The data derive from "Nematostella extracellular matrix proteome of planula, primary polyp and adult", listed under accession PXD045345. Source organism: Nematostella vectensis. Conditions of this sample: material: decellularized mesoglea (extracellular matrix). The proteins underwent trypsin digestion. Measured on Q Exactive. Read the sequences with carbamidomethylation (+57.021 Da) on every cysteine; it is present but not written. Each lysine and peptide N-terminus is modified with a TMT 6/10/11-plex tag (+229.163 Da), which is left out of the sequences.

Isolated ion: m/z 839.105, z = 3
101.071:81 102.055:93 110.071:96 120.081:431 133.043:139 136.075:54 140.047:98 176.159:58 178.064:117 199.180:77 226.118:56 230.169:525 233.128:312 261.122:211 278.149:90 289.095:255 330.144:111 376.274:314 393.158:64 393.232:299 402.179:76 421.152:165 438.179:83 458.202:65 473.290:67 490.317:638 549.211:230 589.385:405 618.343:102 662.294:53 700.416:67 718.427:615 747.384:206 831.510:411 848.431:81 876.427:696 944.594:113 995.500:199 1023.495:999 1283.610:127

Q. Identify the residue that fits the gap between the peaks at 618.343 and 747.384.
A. For a gap of 129.041, the match is glutamate (E), with residue mass 129.043.

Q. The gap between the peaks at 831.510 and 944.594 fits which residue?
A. Subtraction gives 113.084, which matches the residue mass of leucine or isoleucine (L/I) (113.084).

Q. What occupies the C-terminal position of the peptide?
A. K, that is, lysine.

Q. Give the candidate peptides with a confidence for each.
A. YPQEEFPYCQLIEVNK
Chance of being right: 0.99

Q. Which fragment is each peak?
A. 1023.495: b6 | 876.427: b5 | 490.317: y2 | 718.427: y4 | 230.169: cleaved tag | 120.081: immonium F | 831.510: y5 | 589.385: y3 | 376.274: y1 | 233.128: int. PY-CO | 393.232: b1 | 289.095: int. CQ | 549.211: int. PYCQ | 261.122: int. PY | 747.384: b4 | 995.500: a6 | 421.152: int. PYC | 133.043: immonium C(cam) | 1283.610: b8 | 944.594: y6 | 618.343: b3 | 102.055: immonium E | 101.071: immonium Q | 848.431: a5 | 402.179: int. CQL | 473.290: y2-NH3 | 700.416: y4-H2O | 226.118: int. PQ | 136.075: immonium Y | 662.294: int. PYCQL

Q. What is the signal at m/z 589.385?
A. m/z 589.385 is identified as y3, representing the last 3 residues (VNK), charge 1+.

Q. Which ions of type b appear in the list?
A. b1, b3, b4, b5, b6 and b8.

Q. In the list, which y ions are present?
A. y1, y2, y3, y4, y5 and y6.